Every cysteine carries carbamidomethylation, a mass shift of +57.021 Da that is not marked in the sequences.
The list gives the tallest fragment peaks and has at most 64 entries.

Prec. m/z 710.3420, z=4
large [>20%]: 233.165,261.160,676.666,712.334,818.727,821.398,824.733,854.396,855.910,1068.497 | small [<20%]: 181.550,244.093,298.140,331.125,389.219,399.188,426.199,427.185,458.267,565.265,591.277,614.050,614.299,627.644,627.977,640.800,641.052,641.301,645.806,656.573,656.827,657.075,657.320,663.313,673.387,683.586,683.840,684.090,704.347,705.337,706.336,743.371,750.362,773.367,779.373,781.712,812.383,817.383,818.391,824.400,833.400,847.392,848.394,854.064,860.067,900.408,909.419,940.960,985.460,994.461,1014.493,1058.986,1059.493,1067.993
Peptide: FIQDSIFGLCP(ox)HM(ox)TEDNKDLIQGK, very weak / FIQDSIFGLCPH(ox)M(ox)TEDNKDLIQGK, very weak
Too few site-determining ions to place the modification firmly.
Peak labels, taking the likeliest candidate: 673.387 [y6], 458.267 [y8++ +NK], 704.347 [y12++], 909.419 [y15++ +CP(ox)H], 994.461 [y17++ +GL], 663.313 [y17+++], 1067.993 [y18++ +F], 712.334 [y18+++], 817.383 [y21+++ +DSI], 860.067 [y22+++ +Q], 261.160 [b2 +FI], 389.219 [b3 +Q], 591.277 [b5 +DS], 900.408 [y15-H2O++], 985.460 [y17-H2O++], 1058.986 [y18-H2O++], 1059.493 [y18-NH3++], 233.165 [a2], 331.125 [internal-QDS], 1068.497 [y18++ M+1]

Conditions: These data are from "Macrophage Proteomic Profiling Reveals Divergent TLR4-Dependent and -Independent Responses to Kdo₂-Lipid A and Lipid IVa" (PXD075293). Organism of origin: Mus musculus. Conditions of this sample: strain: immortalized bone-marrow-derived macrophages (iBMDM); material: cells; genotype: wild type; treatment: Pam3CSK4 priming then transfected Kdo2-lipid A (double stimulation); time: 6 h priming then 24 h transfection. The sample was digested using trypsin. Recorded with HCD fragmentation (instrument: LTQ Orbitrap Elite).